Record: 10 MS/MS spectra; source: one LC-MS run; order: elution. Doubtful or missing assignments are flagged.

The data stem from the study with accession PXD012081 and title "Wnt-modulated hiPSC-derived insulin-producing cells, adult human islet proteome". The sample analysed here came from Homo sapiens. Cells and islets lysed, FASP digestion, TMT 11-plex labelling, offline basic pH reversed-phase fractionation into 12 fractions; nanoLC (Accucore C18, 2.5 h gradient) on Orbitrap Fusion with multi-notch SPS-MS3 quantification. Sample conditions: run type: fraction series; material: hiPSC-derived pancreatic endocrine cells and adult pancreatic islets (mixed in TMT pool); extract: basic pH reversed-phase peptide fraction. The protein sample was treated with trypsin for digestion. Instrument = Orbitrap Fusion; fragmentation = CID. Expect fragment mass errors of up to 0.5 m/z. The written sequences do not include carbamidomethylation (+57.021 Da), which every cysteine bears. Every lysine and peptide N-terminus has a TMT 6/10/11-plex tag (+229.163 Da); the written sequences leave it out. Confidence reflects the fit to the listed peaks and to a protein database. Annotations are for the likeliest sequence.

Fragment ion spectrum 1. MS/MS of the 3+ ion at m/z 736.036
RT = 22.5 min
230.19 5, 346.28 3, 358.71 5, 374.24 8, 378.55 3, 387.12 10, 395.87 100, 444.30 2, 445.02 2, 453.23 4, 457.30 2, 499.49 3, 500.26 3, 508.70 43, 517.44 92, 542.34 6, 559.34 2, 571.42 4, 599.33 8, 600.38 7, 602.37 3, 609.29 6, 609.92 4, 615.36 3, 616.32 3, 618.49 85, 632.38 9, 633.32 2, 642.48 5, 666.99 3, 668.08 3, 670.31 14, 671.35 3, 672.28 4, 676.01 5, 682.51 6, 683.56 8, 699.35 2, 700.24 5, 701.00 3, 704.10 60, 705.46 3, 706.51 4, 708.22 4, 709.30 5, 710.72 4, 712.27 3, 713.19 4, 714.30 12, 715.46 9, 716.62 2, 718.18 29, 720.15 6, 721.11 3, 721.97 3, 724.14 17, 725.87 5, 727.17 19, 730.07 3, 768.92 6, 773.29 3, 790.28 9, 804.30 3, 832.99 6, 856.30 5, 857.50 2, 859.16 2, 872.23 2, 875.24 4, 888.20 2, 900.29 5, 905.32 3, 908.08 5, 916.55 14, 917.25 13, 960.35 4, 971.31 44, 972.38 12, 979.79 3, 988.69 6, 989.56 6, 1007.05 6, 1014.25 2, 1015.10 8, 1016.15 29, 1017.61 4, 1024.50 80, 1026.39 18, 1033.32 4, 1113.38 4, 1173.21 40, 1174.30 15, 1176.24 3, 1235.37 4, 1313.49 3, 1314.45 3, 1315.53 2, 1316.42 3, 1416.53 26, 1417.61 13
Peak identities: 790.28 (y5) | 395.87 (y5++) | 905.32 (y6 +N[Deamidated]) | 1033.32 (y7 +Q) | 517.44 (y7++) | 618.49 (y9++ +SD) | 768.92 (y11++ +WD) | 804.30 (y12++ +A) | 917.25 (y15++ +PAG) | 960.35 (y16++ +S) | 599.33 (b5) | 670.31 (b6 +A) | 856.30 (b7 +W) | 971.31 (b8 +D) | 1173.21 (b10 +SD) | 1416.53 (b12 +QN[Deamidated]) | 1016.15 (b16++) | 773.29 (y5-NH3) | 671.35 (b6 13C) | 972.38 (b8 13C) | 1174.30 (b10 13C) | 1417.61 (b12 13C)
Peptide: GSPAGAWDSDQN[Deamidated]GNSKR, probability 98%
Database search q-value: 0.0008

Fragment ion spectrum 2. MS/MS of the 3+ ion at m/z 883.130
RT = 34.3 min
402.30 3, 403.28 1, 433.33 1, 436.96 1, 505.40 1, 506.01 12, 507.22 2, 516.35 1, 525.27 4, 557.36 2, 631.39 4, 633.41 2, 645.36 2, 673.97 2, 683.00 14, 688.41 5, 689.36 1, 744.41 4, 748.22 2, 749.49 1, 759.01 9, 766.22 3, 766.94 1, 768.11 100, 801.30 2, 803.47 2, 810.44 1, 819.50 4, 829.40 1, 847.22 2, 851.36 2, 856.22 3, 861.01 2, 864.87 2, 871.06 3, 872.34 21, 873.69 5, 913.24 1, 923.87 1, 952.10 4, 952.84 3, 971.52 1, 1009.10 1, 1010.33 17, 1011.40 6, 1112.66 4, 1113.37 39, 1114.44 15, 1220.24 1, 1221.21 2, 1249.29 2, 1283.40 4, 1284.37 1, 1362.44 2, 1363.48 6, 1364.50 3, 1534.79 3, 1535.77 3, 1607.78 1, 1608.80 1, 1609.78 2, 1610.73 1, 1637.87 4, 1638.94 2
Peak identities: 631.39 (y4) | 688.41 (y5 +G) | 856.22 (y7 +PA) | 1010.33 (y9 +PG) | 506.01 (y9++) | 683.00 (y13++) | 1534.79 (y15 +P[Oxidation]G) | 768.11 (y15++) | 803.47 (y16++ +A) | 744.41 (b6) | 872.34 (b8 +GA) | 1113.37 (b11 +P[Oxidation]GA) | 1283.40 (b13 +P[Oxidation]G) | 1637.87 (b17) | 819.50 (b17++) | 633.41 (b13-H2O++) | 759.01 (y15-H2O++ or y6) | 689.36 (y5 13C) | 1011.40 (y9 13C) | 1114.44 (b11 13C) | 1284.37 (b13 13C) | 1535.77 (y15 13C) | 1638.94 (b17 13C)
Peptide: GETGAVGAP[Oxidation]GAP[Oxidation]GPP[Oxidation]GSPGPAGPTGK, probability 70% or other, probability 30%

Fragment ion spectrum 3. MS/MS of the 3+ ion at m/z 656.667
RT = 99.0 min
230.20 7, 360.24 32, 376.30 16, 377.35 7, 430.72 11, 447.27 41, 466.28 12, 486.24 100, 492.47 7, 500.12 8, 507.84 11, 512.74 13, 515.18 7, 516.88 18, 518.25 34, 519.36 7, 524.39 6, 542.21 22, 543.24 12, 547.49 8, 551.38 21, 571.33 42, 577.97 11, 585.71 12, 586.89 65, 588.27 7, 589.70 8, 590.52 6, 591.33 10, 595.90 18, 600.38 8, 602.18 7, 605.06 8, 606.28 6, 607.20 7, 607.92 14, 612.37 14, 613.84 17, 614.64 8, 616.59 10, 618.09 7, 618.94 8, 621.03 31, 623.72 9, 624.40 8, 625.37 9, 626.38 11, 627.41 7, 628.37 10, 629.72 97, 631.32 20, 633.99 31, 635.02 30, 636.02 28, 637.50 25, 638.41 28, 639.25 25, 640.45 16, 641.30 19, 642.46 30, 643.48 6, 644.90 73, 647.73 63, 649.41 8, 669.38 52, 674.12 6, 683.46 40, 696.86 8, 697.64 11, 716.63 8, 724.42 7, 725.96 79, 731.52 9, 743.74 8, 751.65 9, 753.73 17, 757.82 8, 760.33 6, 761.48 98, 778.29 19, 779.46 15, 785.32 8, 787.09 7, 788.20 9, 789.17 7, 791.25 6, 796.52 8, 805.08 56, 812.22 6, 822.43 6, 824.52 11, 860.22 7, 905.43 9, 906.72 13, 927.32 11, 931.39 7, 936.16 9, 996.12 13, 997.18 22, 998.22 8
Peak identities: 360.24 (y3 +GQR) | 447.27 (y4 +S) | 518.25 (y5 +A) | 631.32 (y6 +L) | 778.29 (y7 +F) | 931.39 (b7) | 516.88 (b8++ +T) | 595.90 (b10++ +SA) | 669.38 (b11++ +F) | 725.96 (b12++ +L) | 761.48 (b13++ +A) | 805.08 (b14++ +S) | 600.38 (b4-H2O) | 586.89 (b10-H2O++) | 731.52 (b5 or y14-H2O++)
Peptide: N[Deamidated]SGELEATSAFLASGQR, probability 90%
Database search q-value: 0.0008

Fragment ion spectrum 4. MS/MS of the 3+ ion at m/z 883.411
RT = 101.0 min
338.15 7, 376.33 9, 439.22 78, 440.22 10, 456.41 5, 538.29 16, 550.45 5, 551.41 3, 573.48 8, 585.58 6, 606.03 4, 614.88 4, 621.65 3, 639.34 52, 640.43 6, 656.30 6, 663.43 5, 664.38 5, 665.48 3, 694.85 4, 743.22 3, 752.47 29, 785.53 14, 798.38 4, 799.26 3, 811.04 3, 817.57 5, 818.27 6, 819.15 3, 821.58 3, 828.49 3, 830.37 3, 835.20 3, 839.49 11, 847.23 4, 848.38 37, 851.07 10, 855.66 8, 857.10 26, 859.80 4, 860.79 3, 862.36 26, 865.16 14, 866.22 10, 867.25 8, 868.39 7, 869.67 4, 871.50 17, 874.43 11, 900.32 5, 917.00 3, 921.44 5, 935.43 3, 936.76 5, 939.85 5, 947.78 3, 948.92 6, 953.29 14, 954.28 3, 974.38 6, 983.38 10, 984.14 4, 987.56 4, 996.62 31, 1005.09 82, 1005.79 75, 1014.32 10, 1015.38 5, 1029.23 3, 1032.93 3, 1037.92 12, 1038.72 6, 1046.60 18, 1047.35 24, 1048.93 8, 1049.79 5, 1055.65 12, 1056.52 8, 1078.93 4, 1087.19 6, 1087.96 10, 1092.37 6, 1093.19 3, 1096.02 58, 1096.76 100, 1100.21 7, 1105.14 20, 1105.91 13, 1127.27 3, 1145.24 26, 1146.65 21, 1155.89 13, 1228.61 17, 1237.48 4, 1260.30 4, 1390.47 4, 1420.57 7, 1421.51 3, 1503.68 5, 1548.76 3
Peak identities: 338.15 (y2 +YR) | 439.22 (y3 +T) | 538.29 (y4 +V) | 639.34 (y5 +T) | 752.47 (y6 +I) | 1228.61 (y10) | 614.88 (y10++) | 694.85 (y11++ +C) | 1503.68 (y12 +N[Deamidated]) | 456.41 (b2 +LI) | 785.53 (b5 +EAE) | 573.48 (b8++ +DNM) | 1420.57 (b10 +N[Deamidated]C) | 1548.76 (b11 +Q) | 848.38 (b12++ +M[Oxidation]) | 948.92 (b14++ +SN) | 1005.79 (b15++ +I) | 1155.89 (b18++ +TVT) | 1087.96 (y18-H2O++) | 839.49 (b12-H2O++) | 996.62 (b15-H2O++ or y16++) | 1096.76 (y18++ or b17-H2O++) | 440.22 (y3 13C) | 640.43 (y5 13C) | 1421.51 (b10 13C)
Peptide: LIEAEDNMN[Deamidated]CQM[Oxidation]SNITVTYR, probability 55% or LIEAEDN[Deamidated]MNCQM[Oxidation]SNITVTYR, probability 40%
These differ only in where the modification sits.

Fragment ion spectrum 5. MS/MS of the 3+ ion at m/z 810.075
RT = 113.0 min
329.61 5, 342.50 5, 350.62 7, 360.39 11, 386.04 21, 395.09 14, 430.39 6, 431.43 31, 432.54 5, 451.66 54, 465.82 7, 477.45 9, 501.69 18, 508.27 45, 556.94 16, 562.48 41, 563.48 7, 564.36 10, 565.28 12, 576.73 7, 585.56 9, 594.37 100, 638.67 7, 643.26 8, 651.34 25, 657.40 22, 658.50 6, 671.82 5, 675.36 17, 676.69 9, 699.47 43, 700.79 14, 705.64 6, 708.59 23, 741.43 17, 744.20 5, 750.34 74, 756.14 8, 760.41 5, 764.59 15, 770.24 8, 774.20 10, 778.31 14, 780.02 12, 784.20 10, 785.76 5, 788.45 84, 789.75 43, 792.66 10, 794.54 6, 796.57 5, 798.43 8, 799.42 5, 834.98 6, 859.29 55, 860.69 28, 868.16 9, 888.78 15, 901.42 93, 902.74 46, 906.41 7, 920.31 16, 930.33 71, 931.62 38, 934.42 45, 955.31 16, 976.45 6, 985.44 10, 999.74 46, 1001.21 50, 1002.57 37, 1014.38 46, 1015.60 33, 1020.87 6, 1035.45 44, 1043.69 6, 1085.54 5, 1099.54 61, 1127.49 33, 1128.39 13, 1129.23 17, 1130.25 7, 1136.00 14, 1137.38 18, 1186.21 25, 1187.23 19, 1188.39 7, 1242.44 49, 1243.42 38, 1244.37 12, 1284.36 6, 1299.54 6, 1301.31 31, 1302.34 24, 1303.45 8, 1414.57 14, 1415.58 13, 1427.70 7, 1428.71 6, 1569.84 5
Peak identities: 431.43 (y4) | 562.48 (y5 +M) | 699.47 (y6 +H) | 859.29 (y7 +C) | 430.39 (y7++) | 930.33 (y8 +A) | 465.82 (y8++) | 1001.21 (y9 +A) | 565.28 (y10++ +Q) | 1301.31 (y12 +N[Deamidated]G) | 1414.57 (y13 +L) | 764.59 (y14++ +L) | 976.45 (y18++) | 675.36 (b4) | 788.45 (b5 +L) | 901.42 (b6 +L) | 1014.38 (b7 +L) | 1242.44 (b9 +LN[Deamidated]) | 1299.54 (b10 +G) | 1427.70 (b11 +Q) | 750.34 (b12++ +A) | 1569.84 (b13 +A) | 934.42 (b15++ +CH) | 999.74 (b16++ +M) | 1035.45 (b17++ +A) | 657.40 (b4-H2O) | 770.24 (b5-H2O) | 760.41 (a5) | 651.34 (y12++ or y18+++) | 1127.49 (b19++ or b8) | 432.54 (y4 13C) | 563.48 (y5 13C) | 658.50 (b4-H2O 13C) | 1243.42 (b9 13C) | 1302.34 (y12 13C) | 1415.58 (y13 13C) | 1428.71 (b11 13C)
Peptide: CSPTLLLLN[Deamidated]GQAACHMAQGR, probability 90% or CSPTLLLLNGQ[Deamidated]AACHMAQGR, probability 5%
These differ only in where the modification sits.

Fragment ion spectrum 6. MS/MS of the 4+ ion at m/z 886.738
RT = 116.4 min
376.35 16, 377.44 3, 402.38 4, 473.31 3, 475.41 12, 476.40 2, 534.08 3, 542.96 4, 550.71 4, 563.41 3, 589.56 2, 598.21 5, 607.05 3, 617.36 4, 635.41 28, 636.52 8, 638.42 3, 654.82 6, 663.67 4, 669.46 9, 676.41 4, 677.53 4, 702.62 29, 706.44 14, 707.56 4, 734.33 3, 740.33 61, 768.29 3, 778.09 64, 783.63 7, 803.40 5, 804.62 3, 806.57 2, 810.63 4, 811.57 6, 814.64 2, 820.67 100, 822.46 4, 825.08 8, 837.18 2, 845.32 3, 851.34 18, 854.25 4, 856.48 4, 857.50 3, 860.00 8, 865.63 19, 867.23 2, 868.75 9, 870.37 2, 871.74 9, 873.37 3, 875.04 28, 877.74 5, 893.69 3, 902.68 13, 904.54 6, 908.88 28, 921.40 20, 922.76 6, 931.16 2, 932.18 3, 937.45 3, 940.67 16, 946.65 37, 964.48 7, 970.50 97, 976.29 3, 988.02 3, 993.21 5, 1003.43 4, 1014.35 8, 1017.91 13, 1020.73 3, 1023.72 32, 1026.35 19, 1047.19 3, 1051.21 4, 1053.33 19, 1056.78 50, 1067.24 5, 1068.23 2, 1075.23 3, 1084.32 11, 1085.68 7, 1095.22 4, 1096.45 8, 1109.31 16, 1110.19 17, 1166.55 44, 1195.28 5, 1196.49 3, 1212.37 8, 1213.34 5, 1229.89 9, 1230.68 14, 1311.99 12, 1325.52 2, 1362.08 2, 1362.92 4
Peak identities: 376.35 (y1 +K) | 475.41 (y2 +V) | 635.41 (y3 +C) | 706.44 (y4 +A) | 921.40 (y6 +TN) | 825.08 (b8++) | 669.46 (b11+++ +ENN) | 1053.33 (b12++ +V) | 702.62 (b12+++) | 740.33 (b13+++ +L) | 1166.55 (b14++ +I) | 778.09 (b14+++) | 1230.68 (b15++ +Q) | 1311.99 (b16++ +Y) | 970.50 (b19+++ +TNA) | 1023.72 (b20+++ +C) | 1056.78 (b21+++ +V) | 617.36 (y3-H2O) | 904.54 (y6-NH3) | 820.67 (b15+++ or y5) | 946.65 (b10++ or b18+++) | 377.44 (y1 13C) | 476.40 (y2 13C) | 636.52 (y3 13C) | 707.56 (y4 13C)
Peptide: KTDFKPEDENNVLIQYTNACVK with an M+1 precursor, probability 50% or KTDFKPEDEN[Deamidated]NVLIQYTNACVK, probability 15% or KTDFKPEDENN[Deamidated]VLIQYTNACVK, probability 15% or other, probability 20%

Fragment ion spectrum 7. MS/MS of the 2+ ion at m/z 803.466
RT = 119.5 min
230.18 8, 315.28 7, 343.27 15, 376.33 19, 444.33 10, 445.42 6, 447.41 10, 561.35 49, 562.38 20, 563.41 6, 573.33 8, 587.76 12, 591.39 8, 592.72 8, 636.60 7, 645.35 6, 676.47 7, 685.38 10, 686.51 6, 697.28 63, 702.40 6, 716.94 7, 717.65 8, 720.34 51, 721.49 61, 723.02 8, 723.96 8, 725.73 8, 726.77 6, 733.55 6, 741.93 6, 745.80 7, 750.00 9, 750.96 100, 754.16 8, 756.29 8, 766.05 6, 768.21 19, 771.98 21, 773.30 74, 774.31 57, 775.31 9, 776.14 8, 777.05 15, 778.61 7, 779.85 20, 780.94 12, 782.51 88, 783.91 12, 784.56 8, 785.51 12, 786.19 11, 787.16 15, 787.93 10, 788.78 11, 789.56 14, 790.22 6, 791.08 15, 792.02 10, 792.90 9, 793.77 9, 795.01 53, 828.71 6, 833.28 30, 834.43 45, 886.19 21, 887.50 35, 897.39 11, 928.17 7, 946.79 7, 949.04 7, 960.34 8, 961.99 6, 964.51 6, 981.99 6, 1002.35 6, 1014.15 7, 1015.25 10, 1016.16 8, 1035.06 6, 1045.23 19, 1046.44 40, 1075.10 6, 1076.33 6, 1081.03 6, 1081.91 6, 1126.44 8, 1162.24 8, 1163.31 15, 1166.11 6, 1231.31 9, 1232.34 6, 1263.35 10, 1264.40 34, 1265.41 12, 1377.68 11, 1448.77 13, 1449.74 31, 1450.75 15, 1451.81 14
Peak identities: 376.33 (y1 +K) | 447.41 (y2 +A) | 561.35 (y3 +N) | 676.47 (y4 +D) | 773.30 (y5 +P) | 886.19 (y6 +L) | 1015.25 (y7 +E) | 1263.35 (y9 +TF) | 343.27 (b1 +L) | 444.33 (b2 +T) | 591.39 (b3 +F) | 720.34 (b4 +E) | 833.28 (b5 +L) | 756.29 (y5-NH3) | 573.33 (b3-H2O) | 702.40 (b4-H2O) | 315.28 (a1) | 562.38 (y3 13C)
Peptide: LTFELPDNAK, probability 50% or ITFELPDNAK, probability 50%
Leucine and isoleucine cannot be told apart here.

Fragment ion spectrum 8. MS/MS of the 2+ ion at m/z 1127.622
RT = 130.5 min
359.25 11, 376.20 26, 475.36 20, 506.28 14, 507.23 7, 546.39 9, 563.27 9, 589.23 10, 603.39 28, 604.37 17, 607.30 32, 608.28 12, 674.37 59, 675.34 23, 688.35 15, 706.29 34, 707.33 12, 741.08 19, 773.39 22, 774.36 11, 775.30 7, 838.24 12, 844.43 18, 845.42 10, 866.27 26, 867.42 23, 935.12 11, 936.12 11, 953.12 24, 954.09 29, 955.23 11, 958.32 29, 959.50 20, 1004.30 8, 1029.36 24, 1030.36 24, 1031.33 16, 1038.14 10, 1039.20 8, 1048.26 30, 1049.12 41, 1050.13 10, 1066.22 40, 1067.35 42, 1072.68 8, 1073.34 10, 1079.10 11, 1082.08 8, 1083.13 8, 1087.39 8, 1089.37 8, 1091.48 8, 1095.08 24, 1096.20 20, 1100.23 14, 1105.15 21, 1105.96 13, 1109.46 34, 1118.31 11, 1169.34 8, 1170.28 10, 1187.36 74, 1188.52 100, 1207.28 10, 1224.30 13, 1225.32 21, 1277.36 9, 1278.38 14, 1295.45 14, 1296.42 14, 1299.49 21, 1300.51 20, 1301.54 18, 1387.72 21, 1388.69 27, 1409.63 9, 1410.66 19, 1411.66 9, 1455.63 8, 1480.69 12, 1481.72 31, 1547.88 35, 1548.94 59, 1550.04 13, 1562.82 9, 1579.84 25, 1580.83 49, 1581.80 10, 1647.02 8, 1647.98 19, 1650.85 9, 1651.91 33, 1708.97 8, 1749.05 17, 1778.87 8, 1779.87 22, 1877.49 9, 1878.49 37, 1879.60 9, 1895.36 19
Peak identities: 376.20 (y1 +K) | 475.36 (y2 +V) | 546.39 (y3 +A) | 603.39 (y4 +G) | 674.37 (y5 +A) | 773.39 (y6 +V) | 844.43 (y7 +A) | 958.32 (y8 +N) | 1029.36 (y9 +A) | 1187.36 (y11 +GT) | 1387.72 (y13 +SI) | 1547.88 (y14 +C) | 1647.02 (y15 +V) | 506.28 (b2 +EF) | 607.30 (b3 +T) | 706.29 (b4 +V) | 866.27 (b5 +C) | 1066.22 (b7 +SI) | 1295.45 (b10 +GTA) | 1409.63 (b11 +N) | 1480.69 (b12 +A) | 1579.84 (b13 +V) | 1650.85 (b14 +A) | 1778.87 (b16 +GA) | 589.23 (b3-H2O) | 688.35 (b4-H2O) | 838.24 (a5) | 359.25 (b1 or y1-NH3) | 1118.31 (p-H2O++) | 608.28 (b3 13C) | 675.34 (y5 13C) | 707.33 (b4 13C) | 774.36 (y6 13C) | 845.42 (y7 13C) | 959.50 (y8 13C) | 1296.42 (b10 13C)
Peptide: EFTVCSIGTANAVAGAVK with an M+1 precursor, probability 99%
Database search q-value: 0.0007

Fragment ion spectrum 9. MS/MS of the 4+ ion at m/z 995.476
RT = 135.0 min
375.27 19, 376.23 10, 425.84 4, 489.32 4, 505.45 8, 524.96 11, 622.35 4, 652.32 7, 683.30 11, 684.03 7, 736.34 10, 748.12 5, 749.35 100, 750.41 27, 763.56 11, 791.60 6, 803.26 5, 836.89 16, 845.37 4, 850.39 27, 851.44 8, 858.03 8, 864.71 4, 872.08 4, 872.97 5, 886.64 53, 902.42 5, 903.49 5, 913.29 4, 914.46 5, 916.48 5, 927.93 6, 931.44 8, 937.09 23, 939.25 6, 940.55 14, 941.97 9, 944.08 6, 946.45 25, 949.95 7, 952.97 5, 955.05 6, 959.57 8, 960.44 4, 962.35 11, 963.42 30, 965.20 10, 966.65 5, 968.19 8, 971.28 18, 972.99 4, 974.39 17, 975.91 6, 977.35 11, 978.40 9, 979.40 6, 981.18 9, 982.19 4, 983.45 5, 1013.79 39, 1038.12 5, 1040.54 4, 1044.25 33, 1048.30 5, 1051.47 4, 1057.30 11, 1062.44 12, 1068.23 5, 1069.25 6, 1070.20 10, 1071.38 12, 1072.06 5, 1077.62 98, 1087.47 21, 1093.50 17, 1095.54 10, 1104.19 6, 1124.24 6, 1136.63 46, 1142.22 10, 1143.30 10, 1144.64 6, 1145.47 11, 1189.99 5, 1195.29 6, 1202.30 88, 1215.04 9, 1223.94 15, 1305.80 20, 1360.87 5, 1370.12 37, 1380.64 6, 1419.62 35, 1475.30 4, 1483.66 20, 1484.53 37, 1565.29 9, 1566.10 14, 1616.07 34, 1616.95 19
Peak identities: 505.45 (y2 +EK) | 652.32 (y3 +F) | 749.35 (y4 +P) | 375.27 (y4++) | 850.39 (y5 +T) | 425.84 (y5++) | 1013.79 (y6 +Y) | 939.25 (y14++) | 622.35 (b4) | 736.34 (b5 +N) | 489.32 (b8++ +PSG) | 524.96 (b9++ +A) | 683.30 (b12++ +STE) | 763.56 (b13++ +C) | 836.89 (b14++ +F) | 886.64 (b15++ +V) | 937.09 (b16++ +T) | 1087.47 (b19++ +DN[Deamidated]A) | 1305.80 (b23++) | 1419.62 (b25++ +QV) | 1483.66 (b26++ +E) | 1616.07 (b28++ +YT) | 1095.54 (y17-H2O++) | 959.57 (b8-H2O) | 750.41 (y4 13C) | 851.44 (y5 13C) | 960.44 (b8-H2O 13C)
Peptide: AHIANPSGASTECFVTDN[Deamidated]ADGTYQVEYTPFEK, probability 75% or other, probability 25%

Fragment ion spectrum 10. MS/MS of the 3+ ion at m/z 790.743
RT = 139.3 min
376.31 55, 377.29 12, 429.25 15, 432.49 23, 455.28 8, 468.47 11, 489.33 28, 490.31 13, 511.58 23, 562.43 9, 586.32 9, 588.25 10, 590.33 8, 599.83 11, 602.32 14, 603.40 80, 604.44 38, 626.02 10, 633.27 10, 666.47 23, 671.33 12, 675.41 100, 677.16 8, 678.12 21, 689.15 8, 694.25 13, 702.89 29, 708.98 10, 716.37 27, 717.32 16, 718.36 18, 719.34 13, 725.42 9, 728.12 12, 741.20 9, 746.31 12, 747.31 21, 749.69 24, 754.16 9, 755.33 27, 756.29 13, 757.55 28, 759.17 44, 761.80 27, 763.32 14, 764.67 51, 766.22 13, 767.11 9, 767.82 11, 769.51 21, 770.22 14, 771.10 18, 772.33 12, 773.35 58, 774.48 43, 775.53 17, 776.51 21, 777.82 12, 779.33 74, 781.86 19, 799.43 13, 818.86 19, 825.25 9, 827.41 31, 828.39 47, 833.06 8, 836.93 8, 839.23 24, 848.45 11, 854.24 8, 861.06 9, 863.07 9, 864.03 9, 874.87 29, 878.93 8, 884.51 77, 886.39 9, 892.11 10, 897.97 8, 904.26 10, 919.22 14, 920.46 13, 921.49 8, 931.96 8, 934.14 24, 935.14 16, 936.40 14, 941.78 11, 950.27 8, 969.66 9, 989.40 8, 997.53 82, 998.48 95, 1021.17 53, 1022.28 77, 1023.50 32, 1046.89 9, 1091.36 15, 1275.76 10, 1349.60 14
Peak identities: 376.31 (y1 +K) | 489.33 (y2 +L) | 774.48 (y5 +GIN[Deamidated]) | 675.41 (y10++) | 828.39 (y13++ +M[Oxidation]AS) | 455.28 (b3 +GPA) | 602.32 (b4 +F) | 716.37 (b5 +N) | 725.42 (b12++) | 827.41 (b14++ +FG) | 586.32 (y3-H2O) | 377.29 (y1 13C) | 717.32 (b5 13C) | 775.53 (y5 13C)
Peptide: GPAFNM[Oxidation]ASPESDFGIN[Deamidated]LK, probability 70% or GPAFN[Deamidated]M[Oxidation]ASPESDFGINLK, probability 20%
These differ only in where the modification sits.